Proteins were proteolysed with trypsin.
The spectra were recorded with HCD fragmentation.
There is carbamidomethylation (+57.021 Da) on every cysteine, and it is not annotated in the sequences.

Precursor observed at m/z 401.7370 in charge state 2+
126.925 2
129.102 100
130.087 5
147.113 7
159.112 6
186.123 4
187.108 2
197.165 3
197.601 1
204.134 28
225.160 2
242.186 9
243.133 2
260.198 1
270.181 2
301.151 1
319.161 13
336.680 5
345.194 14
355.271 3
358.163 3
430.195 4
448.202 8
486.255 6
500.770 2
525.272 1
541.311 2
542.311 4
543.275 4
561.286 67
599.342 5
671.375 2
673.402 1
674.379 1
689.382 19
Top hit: LKLDEGK
Match probability: 20%
Close rivals: KIIEDGK [15%]; KLIEDGK [15%]; KILEDGK [15%]
Precursor neutral mass: 801.459 Da
Matched peaks, taking the likeliest candidate:
147.113 → y1
204.134 → y2
448.202 → y4
561.286 → y5
689.382 → y6
345.194 → y6++
242.186 → b2
355.271 → b3
599.342 → b5
129.102 → y1-H2O
130.087 → y1-NH3
186.123 → y2-H2O
187.108 → y2-NH3
430.195 → y4-H2O
543.275 → y5-H2O
671.375 → y6-H2O
336.680 → y6-NH3++
225.160 → b2-NH3
358.163 → internal LDE
486.255 → internal KLDE